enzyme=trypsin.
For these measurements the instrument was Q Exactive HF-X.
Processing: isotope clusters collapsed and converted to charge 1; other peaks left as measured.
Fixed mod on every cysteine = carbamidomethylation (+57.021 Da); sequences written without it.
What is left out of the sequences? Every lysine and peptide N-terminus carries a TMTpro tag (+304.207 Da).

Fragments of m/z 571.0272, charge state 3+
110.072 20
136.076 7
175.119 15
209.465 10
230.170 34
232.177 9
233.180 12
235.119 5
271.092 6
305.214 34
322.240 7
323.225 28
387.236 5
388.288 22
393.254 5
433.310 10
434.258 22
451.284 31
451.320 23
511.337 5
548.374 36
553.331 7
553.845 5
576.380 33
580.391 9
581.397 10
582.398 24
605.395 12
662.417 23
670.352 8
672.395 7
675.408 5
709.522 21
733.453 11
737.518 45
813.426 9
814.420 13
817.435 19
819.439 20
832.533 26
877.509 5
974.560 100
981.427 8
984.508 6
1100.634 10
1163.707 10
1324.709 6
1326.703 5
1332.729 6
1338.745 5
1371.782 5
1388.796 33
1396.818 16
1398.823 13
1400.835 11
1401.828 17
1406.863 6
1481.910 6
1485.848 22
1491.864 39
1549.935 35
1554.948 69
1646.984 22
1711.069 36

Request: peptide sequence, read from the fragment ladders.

Given a precursor m/z of 571.0272 and a charge of 3+, the neutral mass equals 1710.060 Da.

y series, read from the C-terminus, beginning at water plus a proton (19.018):
y1 451.320: +432.302 = K(+304.21)
y2 548.374: +97.054 = P
y3 605.395: +57.021 = G
y4 662.417: +57.022 = G
y5 733.453: +71.036 = A
y7 877.509: +144.056 = a gap that fits G + S (order open)
y8 974.560: +97.051 = P
Intact peptide (MH+) less the final y ion: 736.51 = K(+304.21) with the terminal +304.21

From a start of one proton (1.007), the b ions read from the N-terminal end:
b1 737.518: +736.511 = K(+304.21) with the terminal +304.21
b? 1163.707: +426.189 = unidentified residues
MH+ minus water minus the last b ion: 529.35 = a gap that fits K(+304.21) + P (order open)

Reading, N- to C-terminus: KP[gap 144.056]AGGPK (unresolved stretches are given as masses).

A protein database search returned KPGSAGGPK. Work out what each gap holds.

- GS: calculated 144.053, observed 144.056
Calculated mass 1710.061 Da; observed 1710.060 Da.

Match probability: 0.99
Annotated peaks: 305.21 (whole tag) | 433.31 (y1-18) | 451.32 (y1) | 548.37 (y2) | 553.85 (b6^2) | 605.40 (y3) | 662.42 (y4) | 709.52 (a1) | 733.45 (y5) | 737.52 (b1) | 877.51 (y7) | 974.56 (y8) | 1163.71 (b7) | 1711.07 (p)